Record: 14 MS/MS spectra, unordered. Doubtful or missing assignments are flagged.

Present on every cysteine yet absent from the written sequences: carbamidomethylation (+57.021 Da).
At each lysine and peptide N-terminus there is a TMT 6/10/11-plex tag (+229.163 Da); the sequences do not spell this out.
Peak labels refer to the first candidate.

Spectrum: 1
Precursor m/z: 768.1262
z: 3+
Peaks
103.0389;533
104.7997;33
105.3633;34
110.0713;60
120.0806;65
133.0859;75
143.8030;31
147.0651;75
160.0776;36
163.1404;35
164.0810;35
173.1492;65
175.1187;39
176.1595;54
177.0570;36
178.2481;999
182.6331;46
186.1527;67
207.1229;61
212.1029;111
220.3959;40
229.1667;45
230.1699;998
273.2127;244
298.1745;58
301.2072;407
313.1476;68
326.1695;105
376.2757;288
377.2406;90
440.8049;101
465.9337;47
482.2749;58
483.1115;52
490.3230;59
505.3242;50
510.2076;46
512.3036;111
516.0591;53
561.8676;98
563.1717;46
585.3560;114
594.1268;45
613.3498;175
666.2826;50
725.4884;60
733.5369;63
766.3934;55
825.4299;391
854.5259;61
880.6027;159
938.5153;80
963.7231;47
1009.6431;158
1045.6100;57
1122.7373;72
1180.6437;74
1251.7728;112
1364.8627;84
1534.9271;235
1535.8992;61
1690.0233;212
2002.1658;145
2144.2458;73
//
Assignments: {"120.0806": "immonium F", "230.1699": "cleaved tag", "273.2127": "a1", "301.2072": "b1", "326.1695": "internal PDI", "376.2757": "y1", "440.8049": "y3²⁺", "505.3242": "y4²⁺", "512.3036": "b3", "561.8676": "y5²⁺", "585.3560": "a4", "613.3498": "b4", "733.5369": "y2", "825.4299": "b6", "880.6027": "y3", "938.5153": "b7", "1009.6431": "y4", "1122.7373": "y5", "1180.6437": "b9", "1251.7728": "y6", "1364.8627": "y7", "1690.0233": "y10", "2002.1658": "y13"}
Assignment: APNTPDILEIEFKK (99%)
Modified residues: only the fixed ones
Formula: C98[13C]12H179N20[15N]3O29
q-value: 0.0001
Taxon: Homo sapiens

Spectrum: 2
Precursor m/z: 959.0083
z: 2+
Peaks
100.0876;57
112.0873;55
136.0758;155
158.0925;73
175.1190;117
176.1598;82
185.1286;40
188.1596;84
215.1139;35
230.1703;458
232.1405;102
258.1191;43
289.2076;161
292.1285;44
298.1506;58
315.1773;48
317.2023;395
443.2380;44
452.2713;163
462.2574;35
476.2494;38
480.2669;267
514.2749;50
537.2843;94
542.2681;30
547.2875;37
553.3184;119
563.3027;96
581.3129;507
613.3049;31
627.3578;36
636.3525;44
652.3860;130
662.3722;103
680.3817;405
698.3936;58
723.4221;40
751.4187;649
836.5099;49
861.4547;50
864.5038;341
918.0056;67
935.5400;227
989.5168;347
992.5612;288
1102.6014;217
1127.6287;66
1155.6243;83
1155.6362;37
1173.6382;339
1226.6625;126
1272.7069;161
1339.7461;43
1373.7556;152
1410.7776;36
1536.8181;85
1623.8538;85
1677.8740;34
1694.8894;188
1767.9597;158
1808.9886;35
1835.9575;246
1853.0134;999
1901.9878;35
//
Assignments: {"112.0873": "immonium R-NH3", "136.0758": "immonium Y", "158.0925": "y1-NH3", "175.1190": "y1", "185.1286": "internal AI", "215.1139": "y2-NH3", "230.1703": "cleaved tag", "232.1405": "y2", "289.2076": "a1", "292.1285": "internal AGY", "315.1773": "y3-CH4SO", "317.2023": "b1", "443.2380": "y4-CH4SO", "452.2713": "a2", "462.2574": "b2-H2O", "480.2669": "b2", "514.2749": "y5-CH4SO", "553.3184": "a3", "563.3027": "b3-H2O", "581.3129": "b3", "627.3578": "y6-CH4SO", "652.3860": "a4", "662.3722": "b4-H2O", "680.3817": "b4", "698.3936": "y7-CH4SO", "723.4221": "a5", "751.4187": "b5", "836.5099": "a6", "861.4547": "y8-CH4SO", "864.5038": "b6", "935.5400": "b7", "989.5168": "y10-CH4SO", "992.5612": "b8", "1102.6014": "y11-CH4SO", "1127.6287": "a9", "1155.6243": "b9", "1173.6382": "y12-CH4SO", "1226.6625": "b10", "1272.7069": "y13-CH4SO", "1339.7461": "b11", "1373.7556": "y14-CH4SO", "1410.7776": "b12", "1536.8181": "y15-CH4SO"}
Assignment: SYTVAIAGYALAQM[Oxidation]GR (99%)
Modified residues: oxidation on M14
Formula: C82[13C]4H138N21[15N]O25S
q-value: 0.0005
Taxon: Homo sapiens

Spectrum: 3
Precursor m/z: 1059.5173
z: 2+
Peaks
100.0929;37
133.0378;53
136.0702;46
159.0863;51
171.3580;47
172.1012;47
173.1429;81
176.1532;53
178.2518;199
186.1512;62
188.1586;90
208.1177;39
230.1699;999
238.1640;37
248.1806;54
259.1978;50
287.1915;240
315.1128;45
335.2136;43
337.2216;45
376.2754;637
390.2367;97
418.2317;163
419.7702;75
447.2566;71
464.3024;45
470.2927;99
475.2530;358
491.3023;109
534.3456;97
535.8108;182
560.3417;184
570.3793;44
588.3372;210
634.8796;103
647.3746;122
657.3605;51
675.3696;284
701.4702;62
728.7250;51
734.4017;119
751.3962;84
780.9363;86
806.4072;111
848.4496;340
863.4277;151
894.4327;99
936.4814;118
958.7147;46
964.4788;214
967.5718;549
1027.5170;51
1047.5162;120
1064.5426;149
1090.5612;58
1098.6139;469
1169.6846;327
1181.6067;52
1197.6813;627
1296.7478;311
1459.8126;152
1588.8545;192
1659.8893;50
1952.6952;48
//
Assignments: {"230.1699": "cleaved tag", "259.1978": "a1", "287.1915": "b1", "376.2754": "y1", "390.2367": "a2", "418.2317": "b2", "447.2566": "a3", "475.2530": "b3", "491.3023": "y2", "560.3417": "a4", "588.3372": "b4", "647.3746": "a5", "657.3605": "b5-H2O", "675.3696": "b5", "734.4017": "y4", "806.4072": "b6", "863.4277": "b7", "894.4327": "y5", "936.4814": "a8", "964.4788": "b8", "1027.5170": "precursor-CH4SO²⁺", "1047.5162": "b9-CH4SO", "1090.5612": "y7-CH4SO"}
Assignment: GMGLSMGTM[Oxidation]ICGWDK (99%)
Modified residues: oxidation on M9
Formula: C84[13C]8H150N20[15N]2O26S4
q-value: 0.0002
Taxon: Homo sapiens

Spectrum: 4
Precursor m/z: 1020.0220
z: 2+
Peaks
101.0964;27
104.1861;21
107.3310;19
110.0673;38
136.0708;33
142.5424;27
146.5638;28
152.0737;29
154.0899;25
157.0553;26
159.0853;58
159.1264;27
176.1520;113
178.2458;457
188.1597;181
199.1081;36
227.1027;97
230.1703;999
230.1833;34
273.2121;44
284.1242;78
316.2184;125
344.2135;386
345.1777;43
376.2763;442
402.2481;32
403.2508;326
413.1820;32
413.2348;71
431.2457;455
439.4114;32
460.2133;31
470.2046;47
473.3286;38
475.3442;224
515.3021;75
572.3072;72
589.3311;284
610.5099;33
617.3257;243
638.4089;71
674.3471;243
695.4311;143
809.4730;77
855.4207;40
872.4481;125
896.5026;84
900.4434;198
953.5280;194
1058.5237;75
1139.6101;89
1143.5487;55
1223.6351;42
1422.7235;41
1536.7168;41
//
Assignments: {"199.1081": "internal PE-CO", "227.1027": "internal PE", "230.1703": "cleaved tag", "284.1242": "internal GPE", "316.2184": "a1", "344.2135": "b1", "376.2763": "y1", "403.2508": "a2", "413.1820": "internal PEW", "413.2348": "b2-H2O", "431.2457": "b2", "470.2046": "internal WGPE", "475.3442": "y2", "589.3311": "a3", "617.3257": "b3", "638.4089": "y3", "674.3471": "b4", "695.4311": "y4", "809.4730": "y5", "872.4481": "a6", "896.5026": "y6", "900.4434": "b6", "953.5280": "y7", "1139.6101": "y8", "1143.5487": "b8", "1422.7235": "y11"}
Assignment: NSWGPEWGSNGYVK (99%)
Modified residues: only the fixed ones
Formula: C88[13C]8H137N21[15N]2O26
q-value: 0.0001
Taxon: Homo sapiens

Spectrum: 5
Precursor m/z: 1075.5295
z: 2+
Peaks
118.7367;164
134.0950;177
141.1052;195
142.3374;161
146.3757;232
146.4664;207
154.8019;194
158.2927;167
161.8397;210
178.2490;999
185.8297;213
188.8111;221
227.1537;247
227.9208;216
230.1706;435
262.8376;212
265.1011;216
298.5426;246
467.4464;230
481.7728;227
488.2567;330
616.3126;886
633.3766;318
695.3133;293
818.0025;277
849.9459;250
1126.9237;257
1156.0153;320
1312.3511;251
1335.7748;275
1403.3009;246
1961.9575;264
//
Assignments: {"230.1706": "cleaved tag", "488.2567": "b2", "616.3126": "b3", "633.3766": "y4"}
Assignment: EEQIPDGMCIDAEGK (60%)

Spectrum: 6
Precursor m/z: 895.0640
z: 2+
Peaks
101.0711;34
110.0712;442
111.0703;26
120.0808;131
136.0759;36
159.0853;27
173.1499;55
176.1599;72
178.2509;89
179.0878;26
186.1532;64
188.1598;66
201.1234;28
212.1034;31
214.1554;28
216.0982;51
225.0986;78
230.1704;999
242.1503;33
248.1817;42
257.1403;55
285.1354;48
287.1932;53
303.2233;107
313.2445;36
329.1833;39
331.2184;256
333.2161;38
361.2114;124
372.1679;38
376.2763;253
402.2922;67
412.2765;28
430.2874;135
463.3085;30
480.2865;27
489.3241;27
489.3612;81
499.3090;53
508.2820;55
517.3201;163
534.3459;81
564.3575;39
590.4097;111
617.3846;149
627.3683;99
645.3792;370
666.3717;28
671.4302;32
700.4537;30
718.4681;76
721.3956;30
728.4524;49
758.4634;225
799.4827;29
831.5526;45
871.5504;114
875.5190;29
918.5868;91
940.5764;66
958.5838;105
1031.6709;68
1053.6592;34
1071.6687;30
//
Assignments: {"101.0711": "immonium Q", "201.1234": "internal IS", "214.1554": "internal QI-CO", "216.0982": "internal SQ", "230.1704": "cleaved tag", "242.1503": "internal QI", "303.2233": "a1", "329.1833": "internal SQI", "331.2184": "b1", "376.2763": "y1", "402.2922": "a2", "412.2765": "b2-H2O", "430.2874": "b2", "489.3241": "a3", "489.3612": "y2", "499.3090": "b3-H2O", "517.3201": "b3", "590.4097": "y3", "617.3846": "a4", "627.3683": "b4-H2O", "645.3792": "b4", "700.4537": "y4-H2O", "718.4681": "y4", "758.4634": "b5", "831.5526": "y5", "871.5504": "b6", "918.5868": "y6", "940.5764": "b7-H2O", "958.5838": "b7", "1031.6709": "y7", "1053.6592": "b8-H2O", "1071.6687": "b8"}
Assignment: TVSQIISLQTLK (99%)
Modified residues: only the fixed ones
Formula: C75[13C]8H147N17[15N]2O23
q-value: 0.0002
Taxon: Homo sapiens

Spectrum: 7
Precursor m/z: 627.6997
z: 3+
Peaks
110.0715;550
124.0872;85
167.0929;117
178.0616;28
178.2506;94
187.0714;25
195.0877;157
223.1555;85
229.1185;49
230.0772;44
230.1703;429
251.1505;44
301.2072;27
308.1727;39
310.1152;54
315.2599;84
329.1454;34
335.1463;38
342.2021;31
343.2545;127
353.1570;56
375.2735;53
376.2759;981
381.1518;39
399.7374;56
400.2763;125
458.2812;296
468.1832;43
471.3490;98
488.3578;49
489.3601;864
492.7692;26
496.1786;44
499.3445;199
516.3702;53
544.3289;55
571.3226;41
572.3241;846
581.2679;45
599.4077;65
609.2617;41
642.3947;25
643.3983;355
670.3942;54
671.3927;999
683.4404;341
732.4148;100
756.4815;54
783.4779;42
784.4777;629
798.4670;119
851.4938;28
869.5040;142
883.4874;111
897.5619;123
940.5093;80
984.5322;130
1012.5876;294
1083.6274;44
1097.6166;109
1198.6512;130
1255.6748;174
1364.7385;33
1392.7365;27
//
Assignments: {"110.0715": "immonium H", "167.0929": "internal GH-CO", "187.0714": "internal DA", "195.0877": "internal GH", "223.1555": "internal HI-CO", "229.1185": "internal LD", "230.0772": "internal DN", "230.1703": "cleaved tag", "251.1505": "internal HI", "308.1727": "internal GHI", "310.1152": "internal DGH", "315.2599": "a1", "329.1454": "internal DNV", "342.2021": "internal LLD", "343.2545": "b1", "376.2759": "y1", "381.1518": "internal ADGH", "399.7374": "y5²⁺", "458.2812": "b2", "471.3490": "y2-H2O", "489.3601": "y2", "492.7692": "y7²⁺", "544.3289": "a3", "572.3241": "b3", "643.3983": "a4", "671.3927": "b4", "683.4404": "y4", "756.4815": "a5", "784.4777": "b5", "798.4670": "y5", "851.4938": "y6-H2O", "869.5040": "y6", "897.5619": "b6", "984.5322": "y7", "1012.5876": "b7", "1083.6274": "b8", "1097.6166": "y8", "1198.6512": "b9", "1255.6748": "b10", "1364.7385": "a11", "1392.7365": "b11"}
Assignment: LDNVLLDADGHIK (99%)
Modified residues: only the fixed ones
Formula: C78[13C]8H143N19[15N]2O25
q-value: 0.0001
Taxon: Homo sapiens

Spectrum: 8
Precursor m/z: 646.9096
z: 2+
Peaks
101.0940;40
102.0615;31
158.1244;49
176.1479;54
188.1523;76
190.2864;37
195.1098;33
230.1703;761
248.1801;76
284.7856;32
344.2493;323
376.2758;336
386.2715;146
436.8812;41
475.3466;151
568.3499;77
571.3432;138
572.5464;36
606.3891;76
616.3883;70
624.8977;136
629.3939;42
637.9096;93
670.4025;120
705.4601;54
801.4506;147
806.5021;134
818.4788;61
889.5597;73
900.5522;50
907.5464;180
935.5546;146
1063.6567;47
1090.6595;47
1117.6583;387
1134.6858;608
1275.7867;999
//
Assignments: {"230.1703": "cleaved tag", "376.2758": "y1", "386.2715": "b1", "475.3466": "y2", "571.3432": "b3-NH3", "606.3891": "y3", "637.9096": "precursor-H2O²⁺", "670.4025": "b4-NH3", "705.4601": "y4", "801.4506": "b5-NH3", "806.5021": "y5", "818.4788": "b5", "907.5464": "y6"}
Assignment: RTTVMVK (99%)
Modified residues: only the fixed ones
Formula: C51[13C]8H107N13[15N]2O14S
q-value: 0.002
Taxon: Homo sapiens

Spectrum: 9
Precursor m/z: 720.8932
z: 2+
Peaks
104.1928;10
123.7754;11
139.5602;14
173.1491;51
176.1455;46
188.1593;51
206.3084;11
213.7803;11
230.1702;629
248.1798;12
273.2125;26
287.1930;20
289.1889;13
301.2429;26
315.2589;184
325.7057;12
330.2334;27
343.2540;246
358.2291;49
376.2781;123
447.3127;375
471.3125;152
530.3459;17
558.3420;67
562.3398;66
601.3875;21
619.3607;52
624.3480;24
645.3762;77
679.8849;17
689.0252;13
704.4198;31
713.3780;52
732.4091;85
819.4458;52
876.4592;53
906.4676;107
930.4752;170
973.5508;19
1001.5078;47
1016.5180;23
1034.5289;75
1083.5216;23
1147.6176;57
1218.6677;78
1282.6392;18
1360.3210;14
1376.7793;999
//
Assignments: {"230.1702": "cleaved tag", "315.2589": "a1", "343.2540": "b1", "376.2781": "y1", "447.3127": "y2", "471.3125": "b2", "530.3459": "a3", "558.3420": "b3", "562.3398": "y3", "645.3762": "b4", "732.4091": "b5", "819.4458": "y6-CH4SO", "906.4676": "y7-CH4SO", "930.4752": "b7-CH4SO", "1001.5078": "b8-CH4SO", "1034.5289": "y8-CH4SO"}
Assignment: IQSSSM[Oxidation]DAK (99%)
Modified residues: oxidation on M6
Formula: C54[13C]8H107N13[15N]2O21S
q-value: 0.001
Taxon: Homo sapiens

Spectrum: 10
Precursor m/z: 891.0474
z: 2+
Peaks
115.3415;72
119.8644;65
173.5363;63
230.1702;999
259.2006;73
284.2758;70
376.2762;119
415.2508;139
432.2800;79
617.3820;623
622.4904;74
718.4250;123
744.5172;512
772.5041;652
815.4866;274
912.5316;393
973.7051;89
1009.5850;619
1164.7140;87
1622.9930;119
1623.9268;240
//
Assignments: {"230.1702": "cleaved tag", "259.2006": "a1", "376.2762": "y1", "415.2508": "b2", "617.3820": "y4", "718.4250": "y5", "744.5172": "a3", "772.5041": "b3", "815.4866": "y6", "912.5316": "y7", "1009.5850": "y8", "1164.7140": "b7"}
Assignment: GQKPPPTPSGK (99%)
Modified residues: only the fixed ones
Formula: C72[13C]12H140N17[15N]3O21
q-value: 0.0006
Taxon: Homo sapiens

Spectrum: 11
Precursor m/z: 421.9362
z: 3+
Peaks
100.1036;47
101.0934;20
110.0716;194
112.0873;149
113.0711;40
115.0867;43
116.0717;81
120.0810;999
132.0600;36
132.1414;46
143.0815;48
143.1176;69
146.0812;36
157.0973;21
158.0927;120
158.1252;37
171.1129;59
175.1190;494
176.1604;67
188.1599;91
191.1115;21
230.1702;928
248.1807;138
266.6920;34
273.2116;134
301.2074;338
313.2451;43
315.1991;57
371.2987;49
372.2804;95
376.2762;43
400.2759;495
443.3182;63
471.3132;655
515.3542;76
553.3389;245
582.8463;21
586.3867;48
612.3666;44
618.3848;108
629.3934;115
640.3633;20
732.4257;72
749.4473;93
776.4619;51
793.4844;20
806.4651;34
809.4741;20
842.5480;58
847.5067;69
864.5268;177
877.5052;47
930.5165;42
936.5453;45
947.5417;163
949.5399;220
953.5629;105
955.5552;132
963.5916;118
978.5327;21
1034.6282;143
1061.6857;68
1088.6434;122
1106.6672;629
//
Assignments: {"112.0873": "immonium R-NH3", "120.0810": "immonium F", "143.1176": "internal VA-CO", "158.0927": "y1-NH3", "171.1129": "internal VA", "175.1190": "y1", "230.1702": "cleaved tag", "266.6920": "y2²⁺", "273.2116": "a1", "301.2074": "b1", "315.1991": "y3-NH3²⁺", "372.2804": "a2", "400.2759": "b2", "443.3182": "a3", "471.3132": "b3", "515.3542": "y2-NH3", "618.3848": "b4", "629.3934": "y3-NH3", "732.4257": "b5", "776.4619": "y4-NH3", "793.4844": "y4", "847.5067": "y5-NH3", "864.5268": "y5", "963.5916": "y6"}
Assignment: AVAFNKR (99%)
Modified residues: only the fixed ones
Formula: C52[13C]8H100N14[15N]2O13
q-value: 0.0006
Taxon: Homo sapiens

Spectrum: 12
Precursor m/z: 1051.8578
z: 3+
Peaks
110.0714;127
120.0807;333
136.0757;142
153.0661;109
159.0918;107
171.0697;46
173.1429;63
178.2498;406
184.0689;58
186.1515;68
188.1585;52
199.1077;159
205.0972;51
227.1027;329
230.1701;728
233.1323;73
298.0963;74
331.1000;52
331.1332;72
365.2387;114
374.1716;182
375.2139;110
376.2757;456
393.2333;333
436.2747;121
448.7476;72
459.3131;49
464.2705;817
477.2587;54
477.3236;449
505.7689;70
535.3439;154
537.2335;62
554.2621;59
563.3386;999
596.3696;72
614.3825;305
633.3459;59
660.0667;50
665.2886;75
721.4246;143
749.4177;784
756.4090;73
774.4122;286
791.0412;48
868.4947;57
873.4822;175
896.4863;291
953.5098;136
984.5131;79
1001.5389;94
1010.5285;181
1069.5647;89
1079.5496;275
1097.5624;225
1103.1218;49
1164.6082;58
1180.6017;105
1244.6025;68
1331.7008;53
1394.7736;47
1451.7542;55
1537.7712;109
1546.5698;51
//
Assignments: {"110.0714": "immonium H", "120.0807": "immonium F", "136.0757": "immonium Y", "159.0918": "immonium W", "199.1077": "internal TP", "205.0972": "internal FG", "227.1027": "internal PE", "230.1701": "cleaved tag", "298.0963": "internal CH", "365.2387": "a1", "374.1716": "internal PEF", "376.2757": "y1", "393.2333": "b1", "436.2747": "a2", "459.3131": "y2-H2O", "464.2705": "b2", "477.3236": "y2", "535.3439": "a3", "537.2335": "internal PEFY", "563.3386": "b3", "596.3696": "y3-H2O", "614.3825": "y3", "665.2886": "internal PEFYQ", "721.4246": "a4", "749.4177": "b4", "756.4090": "y4-H2O", "774.4122": "y4", "868.4947": "a5", "873.4822": "y5", "896.4863": "b5", "953.5098": "b6", "984.5131": "y6-NH3", "1001.5389": "y6", "1010.5285": "b7", "1069.5647": "a8", "1079.5496": "b8-H2O", "1097.5624": "b8", "1164.6082": "y7", "1180.6017": "b9-CH4SO", "1244.6025": "b9", "1451.7542": "b12-CH4SO", "1537.7712": "y10"}
Assignment: YAVWFGGSM[Oxidation]LASTPEFYQVCHTK (99%)
Modified residues: oxidation on M9
Formula: C140[13C]8H215N31[15N]2O39S2
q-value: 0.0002
Taxon: Homo sapiens

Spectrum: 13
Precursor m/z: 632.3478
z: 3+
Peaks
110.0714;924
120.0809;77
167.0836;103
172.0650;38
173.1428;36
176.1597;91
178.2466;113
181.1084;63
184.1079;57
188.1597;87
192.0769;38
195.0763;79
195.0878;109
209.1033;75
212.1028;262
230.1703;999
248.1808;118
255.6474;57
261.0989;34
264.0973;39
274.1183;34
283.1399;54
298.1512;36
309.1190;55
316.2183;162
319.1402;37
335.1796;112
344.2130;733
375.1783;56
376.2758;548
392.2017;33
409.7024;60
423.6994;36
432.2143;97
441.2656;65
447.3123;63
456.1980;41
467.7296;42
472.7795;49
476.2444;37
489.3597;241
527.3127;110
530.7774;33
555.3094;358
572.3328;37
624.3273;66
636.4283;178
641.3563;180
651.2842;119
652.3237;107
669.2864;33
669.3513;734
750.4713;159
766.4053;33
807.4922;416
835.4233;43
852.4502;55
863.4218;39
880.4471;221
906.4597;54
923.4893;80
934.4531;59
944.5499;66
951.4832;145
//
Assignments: {"120.0809": "immonium F", "230.1703": "cleaved tag", "344.2130": "y4²⁺", "376.2758": "y1", "472.7795": "y6²⁺", "944.5499": "y6", "951.4832": "b6"}
Assignment: WFM[Oxidation]AAVAWDVPK (35%)

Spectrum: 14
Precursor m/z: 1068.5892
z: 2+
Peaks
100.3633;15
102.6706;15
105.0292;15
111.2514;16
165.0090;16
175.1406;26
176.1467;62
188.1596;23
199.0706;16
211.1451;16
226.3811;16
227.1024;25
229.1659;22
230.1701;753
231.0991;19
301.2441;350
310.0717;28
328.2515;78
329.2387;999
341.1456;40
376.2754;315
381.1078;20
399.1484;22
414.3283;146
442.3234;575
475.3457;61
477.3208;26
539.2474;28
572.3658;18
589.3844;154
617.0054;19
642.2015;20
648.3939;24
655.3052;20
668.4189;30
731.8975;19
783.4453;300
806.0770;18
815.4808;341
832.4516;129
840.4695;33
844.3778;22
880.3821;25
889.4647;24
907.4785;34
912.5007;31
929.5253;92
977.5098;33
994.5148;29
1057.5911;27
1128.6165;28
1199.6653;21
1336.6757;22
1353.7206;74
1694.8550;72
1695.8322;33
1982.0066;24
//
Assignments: {"211.1451": "internal IP", "227.1024": "internal PE", "230.1701": "cleaved tag", "301.2441": "a1", "329.2387": "b1", "341.1456": "internal NPE", "376.2754": "y1", "399.1484": "internal PEDG", "414.3283": "a2", "442.3234": "b2", "475.3457": "y2", "572.3658": "y3-NH3", "589.3844": "y3", "668.4189": "b4", "783.4453": "b5", "815.4808": "y5", "840.4695": "b6", "912.5007": "y6-NH3", "929.5253": "y6", "1057.5911": "y7", "1128.6165": "y8", "1199.6653": "y9", "1353.7206": "y11", "1694.8550": "y14"}
Assignment: VIPEDGPAAQNPENVK (99%)
Modified residues: only the fixed ones
Formula: C88[13C]8H156N22[15N]2O30
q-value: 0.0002
Taxon: Homo sapiens

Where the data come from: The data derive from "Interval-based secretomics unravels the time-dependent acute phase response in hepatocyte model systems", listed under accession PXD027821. organism=Homo sapiens. Digestion was done with trypsin. The measurements were made on Q Exactive.